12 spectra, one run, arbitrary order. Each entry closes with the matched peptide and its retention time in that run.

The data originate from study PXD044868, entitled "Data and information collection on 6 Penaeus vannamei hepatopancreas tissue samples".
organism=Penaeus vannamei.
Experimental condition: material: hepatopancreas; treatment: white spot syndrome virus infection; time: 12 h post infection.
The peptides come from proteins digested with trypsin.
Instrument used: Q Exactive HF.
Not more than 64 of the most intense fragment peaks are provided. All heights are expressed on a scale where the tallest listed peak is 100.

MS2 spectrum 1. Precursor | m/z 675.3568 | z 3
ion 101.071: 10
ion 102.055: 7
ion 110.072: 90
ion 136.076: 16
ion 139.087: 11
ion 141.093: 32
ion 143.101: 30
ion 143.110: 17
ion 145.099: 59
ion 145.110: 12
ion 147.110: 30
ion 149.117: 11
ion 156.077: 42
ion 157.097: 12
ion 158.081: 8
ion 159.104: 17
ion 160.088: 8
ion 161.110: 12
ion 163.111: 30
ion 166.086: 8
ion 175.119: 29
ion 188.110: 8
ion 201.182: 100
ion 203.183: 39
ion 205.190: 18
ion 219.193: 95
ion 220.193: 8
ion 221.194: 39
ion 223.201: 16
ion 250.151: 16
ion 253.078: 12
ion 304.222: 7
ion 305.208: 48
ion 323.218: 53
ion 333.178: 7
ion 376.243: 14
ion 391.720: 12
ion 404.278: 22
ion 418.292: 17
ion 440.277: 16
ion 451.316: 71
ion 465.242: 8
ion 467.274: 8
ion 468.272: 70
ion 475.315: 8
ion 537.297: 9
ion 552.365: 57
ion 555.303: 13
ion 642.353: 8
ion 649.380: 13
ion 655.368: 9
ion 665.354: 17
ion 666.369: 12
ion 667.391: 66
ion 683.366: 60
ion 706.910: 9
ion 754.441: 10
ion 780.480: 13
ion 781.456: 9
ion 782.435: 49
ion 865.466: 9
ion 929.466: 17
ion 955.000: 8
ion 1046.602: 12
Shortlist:
1. (itraq8)-YSQVM(ox)SNNLDTK(itraq8) 0.99
Fragment assignments:
451.316,y(1)
468.272,b(1)
667.391,y(3)
683.366,b(3)
552.365,y(2)
782.435,b(4)
929.466,b(5)
665.354,b(3)-H2O
136.076,Y immonium
440.277,a(1)
780.480,y(4)
555.303,b(2)
649.380,y(3)-H2O
754.441,a(4)
101.071,Q immonium
537.297,b(2)-H2O
655.368,a(3)
865.466,b(5)-CH4SO
Retention time: 28.3 min

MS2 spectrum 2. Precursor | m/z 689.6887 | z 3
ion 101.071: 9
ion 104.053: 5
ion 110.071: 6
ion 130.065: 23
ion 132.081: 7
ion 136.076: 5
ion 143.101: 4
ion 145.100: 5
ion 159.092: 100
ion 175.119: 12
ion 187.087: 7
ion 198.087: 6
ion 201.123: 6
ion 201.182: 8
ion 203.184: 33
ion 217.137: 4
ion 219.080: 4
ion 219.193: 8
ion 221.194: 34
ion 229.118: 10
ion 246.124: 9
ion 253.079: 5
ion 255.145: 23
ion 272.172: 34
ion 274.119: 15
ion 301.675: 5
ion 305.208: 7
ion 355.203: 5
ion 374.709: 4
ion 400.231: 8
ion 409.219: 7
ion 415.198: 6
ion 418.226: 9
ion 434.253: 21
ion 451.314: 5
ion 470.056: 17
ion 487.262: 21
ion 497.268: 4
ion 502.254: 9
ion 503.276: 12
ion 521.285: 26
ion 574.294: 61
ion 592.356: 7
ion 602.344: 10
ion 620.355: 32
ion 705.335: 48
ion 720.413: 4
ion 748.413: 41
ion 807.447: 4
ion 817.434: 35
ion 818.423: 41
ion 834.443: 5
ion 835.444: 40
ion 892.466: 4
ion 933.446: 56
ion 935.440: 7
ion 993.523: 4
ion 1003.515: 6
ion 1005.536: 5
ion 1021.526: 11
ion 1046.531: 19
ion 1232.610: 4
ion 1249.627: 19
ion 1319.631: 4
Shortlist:
1. (itraq8)-ESVQSWLDLMSSQPR 0.99
Fragment assignments:
159.092,W immonium
574.294,y(5)
933.446,y(8)
705.335,y(6)
818.423,y(7)
748.413,b(4)
835.444,b(5)
817.434,b(5)-H2O
272.172,y(2)
620.355,b(3)
521.285,b(2)
255.145,y(2)-NH3
434.253,b(1)
487.262,y(4)
1046.531,y(9)
1249.627,b(8)
274.119,int. SW
503.276,b(2)-H2O
175.119,y(1)
1021.526,b(6)
229.118,int. LD
602.344,b(3)-H2O
246.124,int. SW-CO
101.071,Q immonium
400.231,y(3)
592.356,a(3)
1003.515,b(6)-H2O
415.198,int. WLD
201.123,int. LD-CO
104.053,M immonium
807.447,a(5)
1232.610,y(10)
1319.631,y(11)
720.413,a(4)
219.080,int. MS
Retention time: 54.6 min

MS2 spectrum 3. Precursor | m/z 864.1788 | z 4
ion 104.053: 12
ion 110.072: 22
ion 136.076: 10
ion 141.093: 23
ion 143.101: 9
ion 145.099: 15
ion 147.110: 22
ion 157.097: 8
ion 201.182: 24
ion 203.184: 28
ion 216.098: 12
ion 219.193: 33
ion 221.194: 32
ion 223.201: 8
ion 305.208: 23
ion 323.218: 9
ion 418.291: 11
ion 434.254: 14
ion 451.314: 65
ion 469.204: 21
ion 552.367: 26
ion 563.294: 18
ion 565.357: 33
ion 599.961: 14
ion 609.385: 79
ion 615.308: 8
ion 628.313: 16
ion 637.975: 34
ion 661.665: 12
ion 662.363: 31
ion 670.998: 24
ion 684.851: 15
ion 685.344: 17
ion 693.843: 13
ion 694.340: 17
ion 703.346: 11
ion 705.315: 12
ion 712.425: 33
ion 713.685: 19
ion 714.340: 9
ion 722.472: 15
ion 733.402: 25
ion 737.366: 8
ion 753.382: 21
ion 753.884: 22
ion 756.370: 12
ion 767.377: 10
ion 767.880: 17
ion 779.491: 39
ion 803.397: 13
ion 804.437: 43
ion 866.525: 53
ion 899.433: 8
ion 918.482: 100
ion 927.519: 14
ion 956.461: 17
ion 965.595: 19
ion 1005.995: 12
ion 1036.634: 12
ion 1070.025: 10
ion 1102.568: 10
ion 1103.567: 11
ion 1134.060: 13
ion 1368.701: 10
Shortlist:
1. (itraq8)-NDRDSYVTIHYENVQAGMESQFNK(itraq8) 0.99
Fragment assignments:
451.314,y(1)
637.975,b(13)^3
712.425,y(3)
565.357,y(2)
670.998,b(14)^3
753.884,b(10)^2 13C
110.072,H immonium
753.382,b(10)^2
713.685,b(15)^3
956.461,b(13)^2
628.313,b(8)^2
684.851,b(9)^2
599.961,b(12)^3
927.519,y(5)
1134.060,b(17)^2
1005.995,b(14)^2
104.053,M immonium
756.370,b(17)^3
136.076,Y immonium
1070.025,b(15)^2
1368.701,b(9)
767.377,y(17)^3
737.366,b(16)^3
899.433,b(12)^2
Probable co-eluting peptide: (itraq8)-EEVAANPSSGGTFAVSGLGTK(itraq8) (3+), giving y(2) 552.367, b(2) 563.294, y(3) 609.385, b(3) 662.363, y(4) 722.472, b(4) 733.402, y(5) 779.491, b(5) 804.437, y(6) 866.525, b(6) 918.482, y(7) 965.595, y(8) 1036.634, b(8) 1102.568
Retention time: 39.2 min

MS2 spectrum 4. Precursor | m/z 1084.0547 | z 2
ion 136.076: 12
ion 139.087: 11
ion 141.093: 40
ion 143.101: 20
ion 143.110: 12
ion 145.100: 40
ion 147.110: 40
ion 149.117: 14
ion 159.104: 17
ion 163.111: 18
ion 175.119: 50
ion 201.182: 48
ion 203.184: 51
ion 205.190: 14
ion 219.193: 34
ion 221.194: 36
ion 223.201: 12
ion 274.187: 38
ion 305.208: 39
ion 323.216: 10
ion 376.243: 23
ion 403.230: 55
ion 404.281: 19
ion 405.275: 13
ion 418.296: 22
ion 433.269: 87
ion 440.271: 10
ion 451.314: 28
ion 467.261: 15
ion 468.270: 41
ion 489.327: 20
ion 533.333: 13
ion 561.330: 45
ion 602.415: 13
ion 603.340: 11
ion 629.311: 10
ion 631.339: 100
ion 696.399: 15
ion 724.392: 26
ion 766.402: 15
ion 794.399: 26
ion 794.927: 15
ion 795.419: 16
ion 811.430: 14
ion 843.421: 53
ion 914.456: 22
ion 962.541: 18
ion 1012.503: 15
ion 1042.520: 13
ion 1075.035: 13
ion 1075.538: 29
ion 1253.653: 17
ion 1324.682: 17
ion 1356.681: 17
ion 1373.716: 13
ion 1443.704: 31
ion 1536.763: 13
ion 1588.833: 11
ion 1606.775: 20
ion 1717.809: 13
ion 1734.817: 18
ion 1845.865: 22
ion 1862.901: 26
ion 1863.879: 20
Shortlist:
1. (itraq8)-QQYSGGSIQAPDLDEVR 0.99
Fragment assignments:
631.339,y(5)
433.269,b(1)
403.230,y(3)
843.421,y(7)
175.119,y(1)
561.330,b(2)
274.187,y(2)
1443.704,y(14)
1075.538,precursor-NH3^2
794.399,b(4)-NH3
724.392,b(3)
914.456,y(8)
1606.775,y(15)
1734.817,y(16)
1253.653,b(9)
1324.682,b(10)
1356.681,y(13)
1012.503,b(7)
696.399,a(3)
811.430,b(4)
1075.035,precursor-H2O^2
1536.763,b(12)
1042.520,y(9)
405.275,a(1)
533.333,a(2)
1717.809,y(16)-NH3
136.076,Y immonium
Retention time: 37.2 min

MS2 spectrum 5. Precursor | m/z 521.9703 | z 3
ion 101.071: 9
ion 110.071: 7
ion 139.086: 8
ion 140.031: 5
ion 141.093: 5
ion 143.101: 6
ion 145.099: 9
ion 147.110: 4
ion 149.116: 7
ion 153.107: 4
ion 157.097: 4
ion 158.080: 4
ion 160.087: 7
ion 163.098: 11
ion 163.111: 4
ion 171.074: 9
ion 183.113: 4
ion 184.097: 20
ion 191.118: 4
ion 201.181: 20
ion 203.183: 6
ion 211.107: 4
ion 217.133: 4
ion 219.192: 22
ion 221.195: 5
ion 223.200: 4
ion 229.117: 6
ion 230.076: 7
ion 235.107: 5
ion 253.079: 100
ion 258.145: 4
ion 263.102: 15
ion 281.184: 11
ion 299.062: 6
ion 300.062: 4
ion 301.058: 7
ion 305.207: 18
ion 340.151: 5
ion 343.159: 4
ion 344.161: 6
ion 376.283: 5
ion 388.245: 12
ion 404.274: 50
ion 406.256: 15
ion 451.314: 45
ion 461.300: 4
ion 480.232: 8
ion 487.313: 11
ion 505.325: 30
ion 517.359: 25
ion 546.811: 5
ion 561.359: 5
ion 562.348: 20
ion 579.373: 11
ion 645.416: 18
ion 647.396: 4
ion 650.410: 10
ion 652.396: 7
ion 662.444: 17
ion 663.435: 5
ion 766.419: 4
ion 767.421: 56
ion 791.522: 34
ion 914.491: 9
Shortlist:
1. (itraq8)-TVFDFAQK(itraq8) 0.99
Fragment assignments:
767.421,b(4)
451.314,y(1)
505.325,b(2)
562.348,y(2)-NH3
406.256,b(1)
487.313,b(2)-H2O
579.373,y(2)
650.410,y(3)
101.071,Q immonium
914.491,b(5)
652.396,b(3)
561.359,y(2)-H2O
Retention time: 42.5 min

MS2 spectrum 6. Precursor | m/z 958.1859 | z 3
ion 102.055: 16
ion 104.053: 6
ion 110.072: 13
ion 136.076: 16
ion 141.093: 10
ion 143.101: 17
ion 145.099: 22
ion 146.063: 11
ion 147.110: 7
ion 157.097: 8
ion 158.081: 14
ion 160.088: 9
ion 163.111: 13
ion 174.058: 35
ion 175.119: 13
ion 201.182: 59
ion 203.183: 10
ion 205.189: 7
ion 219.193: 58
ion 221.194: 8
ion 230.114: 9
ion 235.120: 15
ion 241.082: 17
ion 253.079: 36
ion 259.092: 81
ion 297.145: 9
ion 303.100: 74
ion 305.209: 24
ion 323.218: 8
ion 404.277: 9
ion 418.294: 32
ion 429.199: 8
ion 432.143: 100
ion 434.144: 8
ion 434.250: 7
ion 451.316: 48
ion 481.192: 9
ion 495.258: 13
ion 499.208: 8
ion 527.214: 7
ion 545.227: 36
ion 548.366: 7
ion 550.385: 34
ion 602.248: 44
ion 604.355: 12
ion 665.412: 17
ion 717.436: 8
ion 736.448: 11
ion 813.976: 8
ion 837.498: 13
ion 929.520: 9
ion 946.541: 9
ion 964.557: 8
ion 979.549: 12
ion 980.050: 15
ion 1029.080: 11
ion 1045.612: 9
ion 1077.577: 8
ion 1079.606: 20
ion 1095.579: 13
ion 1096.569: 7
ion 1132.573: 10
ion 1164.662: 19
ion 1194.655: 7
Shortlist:
1. (ac)-MEEIGITVTTEK(itraq8)VEETADVK(itraq8) 0.99
Fragment assignments:
432.143,b(3)
259.092,int. EE
303.100,b(2)
451.316,y(1)
602.248,b(5)
545.227,b(4)
174.058,b(1)
550.385,y(2)
1079.606,y(14)^2
1164.662,y(16)^2
241.082,int. EE-H2O
665.412,y(3)
102.055,E immonium
980.050,y(12)^2 13C
1095.579,y(7)
837.498,y(5)
979.549,y(12)^2
146.063,a(1)
736.448,y(4)
1029.080,y(13)^2
1077.577,y(7)-H2O
813.976,y(9)^2
429.199,int. EEIG
1194.655,y(8)
527.214,b(4)-H2O
104.053,M immonium
Retention time: 53.8 min

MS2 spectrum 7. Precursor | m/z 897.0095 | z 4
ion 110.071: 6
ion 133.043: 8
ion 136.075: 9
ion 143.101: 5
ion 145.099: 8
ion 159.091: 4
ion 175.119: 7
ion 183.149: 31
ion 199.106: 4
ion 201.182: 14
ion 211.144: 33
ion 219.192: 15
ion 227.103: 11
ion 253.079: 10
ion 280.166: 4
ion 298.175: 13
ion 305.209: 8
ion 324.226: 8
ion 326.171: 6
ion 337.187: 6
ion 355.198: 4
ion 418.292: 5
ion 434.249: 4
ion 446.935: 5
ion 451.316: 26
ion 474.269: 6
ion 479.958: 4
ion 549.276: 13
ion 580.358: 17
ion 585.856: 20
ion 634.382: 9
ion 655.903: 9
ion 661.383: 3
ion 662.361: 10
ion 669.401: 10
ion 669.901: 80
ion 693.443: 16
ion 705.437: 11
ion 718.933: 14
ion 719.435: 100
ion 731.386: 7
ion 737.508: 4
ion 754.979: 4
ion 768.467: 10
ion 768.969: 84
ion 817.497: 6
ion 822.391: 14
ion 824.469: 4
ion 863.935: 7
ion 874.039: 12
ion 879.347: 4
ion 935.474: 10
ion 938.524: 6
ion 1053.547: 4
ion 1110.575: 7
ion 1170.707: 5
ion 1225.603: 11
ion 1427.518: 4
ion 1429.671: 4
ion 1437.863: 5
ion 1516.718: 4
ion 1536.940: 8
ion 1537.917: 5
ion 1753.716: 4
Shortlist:
1. (itraq8)-K(itraq8)VGYNPAVVPIIPISGFNGDNMLEK(itraq8) 0.99
Fragment assignments:
719.435,b(8)^2
768.969,b(9)^2
669.901,b(7)^2
211.144,int. PI
183.149,int. PI-CO
451.316,y(1)
585.856,b(5)^2
580.358,y(2)
693.443,y(3)
298.175,int. PIS
874.039,b(11)^2
634.382,b(6)^2
136.075,Y immonium
324.226,int. PII
305.209,whole tag
1536.940,b(9)
1110.575,y(7)
938.524,y(5)
817.497,b(10)^2
1170.707,b(5)
1437.863,b(8)
737.508,b(1)
280.166,int. PIS-H2O
355.198,int. PISG
1053.547,y(6)
661.383,b(7)-NH3^2
Retention time: 53.7 min

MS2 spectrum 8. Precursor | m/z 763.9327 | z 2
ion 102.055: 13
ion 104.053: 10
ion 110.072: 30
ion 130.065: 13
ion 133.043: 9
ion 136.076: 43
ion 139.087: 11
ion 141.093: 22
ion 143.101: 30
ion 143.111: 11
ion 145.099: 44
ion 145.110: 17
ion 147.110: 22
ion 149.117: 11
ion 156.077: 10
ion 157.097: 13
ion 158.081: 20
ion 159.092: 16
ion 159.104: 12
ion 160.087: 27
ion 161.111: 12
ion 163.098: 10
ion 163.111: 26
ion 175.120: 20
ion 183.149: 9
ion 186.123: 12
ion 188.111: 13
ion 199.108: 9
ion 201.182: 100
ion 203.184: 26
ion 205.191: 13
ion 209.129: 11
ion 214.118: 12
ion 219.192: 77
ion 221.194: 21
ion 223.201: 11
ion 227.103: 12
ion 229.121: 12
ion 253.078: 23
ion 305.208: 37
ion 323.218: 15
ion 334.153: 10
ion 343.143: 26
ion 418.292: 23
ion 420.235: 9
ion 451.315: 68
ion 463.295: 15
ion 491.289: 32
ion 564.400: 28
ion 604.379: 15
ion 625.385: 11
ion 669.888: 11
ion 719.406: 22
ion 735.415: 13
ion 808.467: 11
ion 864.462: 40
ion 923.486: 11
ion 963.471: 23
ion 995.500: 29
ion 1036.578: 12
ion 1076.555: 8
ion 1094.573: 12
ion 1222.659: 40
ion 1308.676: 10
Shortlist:
1. (itraq8)-WLDEDLK(itraq8) 0.98
Fragment assignments:
451.315,y(1)
491.289,b(1)
564.400,y(2)
963.471,b(5)
719.406,b(3)
159.092,W immonium
463.295,a(1)
604.379,b(2)
102.055,E immonium
1036.578,y(6)
923.486,y(5)
808.467,y(4)
1076.555,b(6)
Retention time: 43.8 min

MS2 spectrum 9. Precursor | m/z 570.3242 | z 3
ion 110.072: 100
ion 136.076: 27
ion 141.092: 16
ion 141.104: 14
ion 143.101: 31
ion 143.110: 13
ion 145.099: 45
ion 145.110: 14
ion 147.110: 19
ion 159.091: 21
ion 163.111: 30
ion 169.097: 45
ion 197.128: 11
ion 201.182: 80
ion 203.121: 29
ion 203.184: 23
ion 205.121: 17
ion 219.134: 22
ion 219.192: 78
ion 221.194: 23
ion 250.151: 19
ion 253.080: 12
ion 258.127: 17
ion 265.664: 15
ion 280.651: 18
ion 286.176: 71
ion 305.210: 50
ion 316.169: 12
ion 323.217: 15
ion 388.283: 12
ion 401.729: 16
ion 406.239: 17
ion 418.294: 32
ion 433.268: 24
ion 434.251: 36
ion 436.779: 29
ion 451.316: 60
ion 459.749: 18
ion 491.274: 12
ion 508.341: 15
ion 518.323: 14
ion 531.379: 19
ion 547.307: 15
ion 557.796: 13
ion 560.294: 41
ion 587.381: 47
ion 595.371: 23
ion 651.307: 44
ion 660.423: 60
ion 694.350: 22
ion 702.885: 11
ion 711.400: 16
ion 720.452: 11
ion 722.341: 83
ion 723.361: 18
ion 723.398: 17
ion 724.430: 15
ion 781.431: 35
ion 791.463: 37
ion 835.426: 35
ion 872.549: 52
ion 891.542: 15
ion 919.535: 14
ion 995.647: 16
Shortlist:
1. (itraq8)-LLEMHGESGK(itraq8) 0.99
Fragment assignments:
110.072,H immonium
451.316,y(1)
660.423,b(3)
305.210,whole tag
791.463,b(4)
781.431,y(5)
418.294,b(1)
595.371,y(3)
531.379,b(2)
459.749,y(6)^2
508.341,y(2)
557.796,b(7)^2
Retention time: 32.8 min

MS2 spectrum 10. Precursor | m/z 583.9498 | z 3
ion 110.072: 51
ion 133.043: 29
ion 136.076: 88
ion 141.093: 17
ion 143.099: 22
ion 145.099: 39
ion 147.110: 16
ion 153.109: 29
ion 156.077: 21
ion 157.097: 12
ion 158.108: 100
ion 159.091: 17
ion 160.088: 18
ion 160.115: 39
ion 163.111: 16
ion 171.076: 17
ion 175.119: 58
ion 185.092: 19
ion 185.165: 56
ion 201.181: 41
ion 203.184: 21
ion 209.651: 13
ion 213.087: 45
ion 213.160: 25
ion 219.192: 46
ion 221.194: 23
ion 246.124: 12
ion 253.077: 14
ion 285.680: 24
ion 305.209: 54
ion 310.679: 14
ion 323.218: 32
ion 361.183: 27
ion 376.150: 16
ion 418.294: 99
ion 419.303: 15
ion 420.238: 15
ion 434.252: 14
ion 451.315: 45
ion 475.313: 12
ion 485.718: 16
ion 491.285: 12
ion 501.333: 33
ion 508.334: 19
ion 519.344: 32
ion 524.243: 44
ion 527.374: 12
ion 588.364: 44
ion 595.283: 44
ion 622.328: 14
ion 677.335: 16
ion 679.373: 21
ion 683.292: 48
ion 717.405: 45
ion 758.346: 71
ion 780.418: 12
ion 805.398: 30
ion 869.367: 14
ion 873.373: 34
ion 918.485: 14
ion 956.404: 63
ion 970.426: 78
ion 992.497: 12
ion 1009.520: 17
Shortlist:
1. (itraq8)-LTC(cam)TPDYAYGER 0.99
Fragment assignments:
418.294,b(1)
136.076,Y immonium
970.426,y(8)
758.346,y(6)
175.119,y(1)
595.283,y(5)
524.243,y(4)
873.373,y(7)
501.333,b(2)-H2O
519.344,b(2)
133.043,C(cam) immonium
361.183,y(3)
679.373,b(3)
485.718,y(8)^2
376.150,int. PDY
780.418,b(4)
992.497,b(6)
Retention time: 34.0 min

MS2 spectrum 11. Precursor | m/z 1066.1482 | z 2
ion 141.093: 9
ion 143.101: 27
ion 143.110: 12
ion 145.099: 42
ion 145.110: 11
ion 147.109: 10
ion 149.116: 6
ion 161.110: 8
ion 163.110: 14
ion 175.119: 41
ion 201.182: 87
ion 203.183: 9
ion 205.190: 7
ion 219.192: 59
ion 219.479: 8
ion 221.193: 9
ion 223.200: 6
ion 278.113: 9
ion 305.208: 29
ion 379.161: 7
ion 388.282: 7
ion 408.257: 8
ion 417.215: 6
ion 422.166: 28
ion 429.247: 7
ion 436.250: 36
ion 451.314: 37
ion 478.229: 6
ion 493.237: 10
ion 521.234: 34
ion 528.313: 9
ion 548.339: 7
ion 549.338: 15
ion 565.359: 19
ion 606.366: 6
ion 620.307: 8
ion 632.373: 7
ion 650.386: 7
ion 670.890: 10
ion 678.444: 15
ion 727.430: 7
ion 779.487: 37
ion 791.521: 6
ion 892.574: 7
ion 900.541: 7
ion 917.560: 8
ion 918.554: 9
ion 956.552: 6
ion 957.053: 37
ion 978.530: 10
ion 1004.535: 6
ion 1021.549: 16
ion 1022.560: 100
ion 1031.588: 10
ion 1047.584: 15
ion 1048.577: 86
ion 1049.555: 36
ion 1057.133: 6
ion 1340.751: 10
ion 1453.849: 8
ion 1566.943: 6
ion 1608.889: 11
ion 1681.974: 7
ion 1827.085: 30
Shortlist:
1. (itraq8)-MLTK(itraq8)EEILNK(itraq8) 0.99
Fragment assignments:
451.314,y(1)
436.250,b(1)
565.359,y(2)
678.444,y(3)
549.338,b(2)
1340.751,b(6)
1031.588,y(6)-H2O
670.890,b(6)^2
408.257,a(1)
1453.849,b(7)
632.373,b(3)-H2O
727.430,b(7)^2
548.339,y(2)-NH3
650.386,b(3)
606.366,b(5)^2
1057.133,precursor-H2O^2
1566.943,b(8)
791.521,y(4)
Retention time: 39.5 min

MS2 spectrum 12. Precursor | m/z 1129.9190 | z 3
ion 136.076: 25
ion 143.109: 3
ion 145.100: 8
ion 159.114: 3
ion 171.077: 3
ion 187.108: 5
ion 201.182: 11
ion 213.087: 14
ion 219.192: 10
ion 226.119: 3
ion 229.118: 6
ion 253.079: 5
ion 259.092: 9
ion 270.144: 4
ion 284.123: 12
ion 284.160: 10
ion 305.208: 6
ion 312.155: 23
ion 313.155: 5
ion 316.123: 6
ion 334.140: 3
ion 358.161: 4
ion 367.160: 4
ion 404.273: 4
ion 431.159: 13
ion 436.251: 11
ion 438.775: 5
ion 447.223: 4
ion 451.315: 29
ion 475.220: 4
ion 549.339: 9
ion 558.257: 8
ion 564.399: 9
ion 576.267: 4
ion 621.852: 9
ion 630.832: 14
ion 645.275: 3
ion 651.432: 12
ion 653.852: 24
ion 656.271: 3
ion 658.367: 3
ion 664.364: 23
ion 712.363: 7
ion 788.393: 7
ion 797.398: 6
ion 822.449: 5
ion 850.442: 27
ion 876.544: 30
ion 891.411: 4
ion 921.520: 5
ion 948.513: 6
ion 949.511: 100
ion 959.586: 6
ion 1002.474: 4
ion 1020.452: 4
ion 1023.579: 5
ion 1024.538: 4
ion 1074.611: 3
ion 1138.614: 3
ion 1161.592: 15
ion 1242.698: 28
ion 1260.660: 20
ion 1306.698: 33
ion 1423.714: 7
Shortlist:
1. (itraq8)-MIDWVPDVYTSVEELPADM(ox)PQSLK(itraq8) 0.99
Fragment assignments:
949.511,b(5)
1306.698,y(9)
876.544,y(5)
451.315,y(1)
1242.698,y(9)-CH4SO
850.442,b(4)
136.076,Y immonium
653.852,y(9)^2
312.155,int. VPD
664.364,b(3)
1260.660,b(8)
1161.592,b(7)
213.087,int. PD
431.159,int. PADM(ox)
651.432,y(3)
284.123,int. PAD
436.251,b(1)
259.092,int. EE
549.339,b(2)
621.852,y(9)-CH4SO^2
564.399,y(2)
1423.714,b(9)
229.118,int. ID
959.586,y(6)-CH4SO
187.108,int. SV
1023.579,y(6)
438.775,y(5)^2
921.520,a(5)
822.449,a(4)
576.267,int. PDVYT
475.220,int. PDVY
358.161,int. VEE
159.114,int. SV-CO
1138.614,y(7)
226.119,int. PQ
1074.611,y(7)-CH4SO
656.271,int. PADM(ox)PQ
Retention time: 55.8 min